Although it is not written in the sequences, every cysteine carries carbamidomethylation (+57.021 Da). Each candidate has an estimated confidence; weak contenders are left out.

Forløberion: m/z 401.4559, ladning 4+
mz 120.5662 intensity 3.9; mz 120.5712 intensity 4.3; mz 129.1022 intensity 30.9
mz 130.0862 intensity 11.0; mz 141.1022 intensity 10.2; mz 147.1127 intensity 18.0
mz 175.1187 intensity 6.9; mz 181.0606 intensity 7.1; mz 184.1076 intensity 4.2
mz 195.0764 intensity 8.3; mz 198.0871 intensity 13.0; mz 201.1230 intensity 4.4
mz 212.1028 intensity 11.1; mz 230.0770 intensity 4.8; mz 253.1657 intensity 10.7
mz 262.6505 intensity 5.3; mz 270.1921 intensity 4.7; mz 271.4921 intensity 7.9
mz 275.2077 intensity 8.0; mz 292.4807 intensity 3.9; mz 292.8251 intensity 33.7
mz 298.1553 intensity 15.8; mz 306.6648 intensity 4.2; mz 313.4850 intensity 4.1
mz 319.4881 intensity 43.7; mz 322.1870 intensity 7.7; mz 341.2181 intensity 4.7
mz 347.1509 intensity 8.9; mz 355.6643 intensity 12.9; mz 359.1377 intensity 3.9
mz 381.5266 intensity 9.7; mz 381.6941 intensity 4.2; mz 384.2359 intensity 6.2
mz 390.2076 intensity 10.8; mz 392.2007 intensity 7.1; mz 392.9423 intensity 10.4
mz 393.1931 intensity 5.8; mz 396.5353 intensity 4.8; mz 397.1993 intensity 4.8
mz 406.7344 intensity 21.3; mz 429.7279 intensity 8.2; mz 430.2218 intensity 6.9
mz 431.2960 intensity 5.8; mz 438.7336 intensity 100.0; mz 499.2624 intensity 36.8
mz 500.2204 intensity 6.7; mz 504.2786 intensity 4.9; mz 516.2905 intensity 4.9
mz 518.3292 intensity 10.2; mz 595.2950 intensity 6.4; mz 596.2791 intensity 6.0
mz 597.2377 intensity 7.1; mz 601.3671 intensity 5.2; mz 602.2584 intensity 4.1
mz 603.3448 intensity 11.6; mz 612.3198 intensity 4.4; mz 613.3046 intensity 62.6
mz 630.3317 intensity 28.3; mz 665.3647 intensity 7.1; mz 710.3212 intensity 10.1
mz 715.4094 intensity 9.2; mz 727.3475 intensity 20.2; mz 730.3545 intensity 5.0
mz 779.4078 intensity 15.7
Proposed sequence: IRNDNNPNM[Oxidation]SGVKK
Probability correct: 0.99
Theoretical neutral mass: 1601.7944 Da
Intensity explained: 66%
Cleavages seen: 11 of 13
Protein match: Chromosome condensation protein dpy-27 (dpy-27, P48996)
Position in protein: 771-784
Protein's organism: Caenorhabditis elegans
Measured neutral mass: 1601.794 Da
Stretches of unproven order: I1-R2, G11-V12
Fragment ions: 147.1127 -> y1, 275.2077 -> y2, 431.2960 -> y4, 518.3292 -> y5, 665.3647 -> y6, 779.4078 -> y7, 390.2076 -> y7^2+, 438.7336 -> y8^2+, 292.8251 -> y8^3+, 270.1921 -> b2, 384.2359 -> b3, 499.2624 -> b4, 613.3046 -> b5, 727.3475 -> b6, 129.1022 -> y1-H2O, 130.0862 -> y1-NH3, 601.3671 -> y6-CH4SO, 715.4094 -> y7-CH4SO, 381.6941 -> y7-NH3^2+, 406.7344 -> y8-CH4SO^2+, 429.7279 -> y8-H2O^2+, 430.2218 -> y8-NH3^2+, 253.1657 -> b2-NH3, 184.1076 -> b3-NH3^2+, 595.2950 -> b5-H2O, 596.2791 -> b5-NH3, 710.3212 -> b6-NH3, 355.6643 -> b6-NH3^2+, 397.1993 -> precursor-NH3^4+, 212.1028 -> internal-NP, 230.0770 -> internal-ND, 359.1377 -> internal-PNM[Oxidation], 500.2204 -> internal-RNDN, 602.2584 -> internal-PNM[Oxidation]SGV

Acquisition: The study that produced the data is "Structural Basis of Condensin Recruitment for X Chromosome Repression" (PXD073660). The origin of the sample is Caenorhabditis elegans. The study asks how the C. elegans dosage compensation condensin IDC is recruited to the X chromosomes and identifies SDC-3 as an adaptor binding the DPY-27 elbow. Purified recombinant condensin IDC subcomplexes and SDC-3 fragments were cross-linked with BS3 and analysed by cross-linking mass spectrometry to support cryo-EM structural modelling. Conditions of this sample: treatment: BS3 cross-linking; dose: 0.5 mM BS3; extract: in-gel trypsin digest of cross-linked bands. Digestion protease: trypsin. The mass spectrometer used for acquisition was Orbitrap Ascend.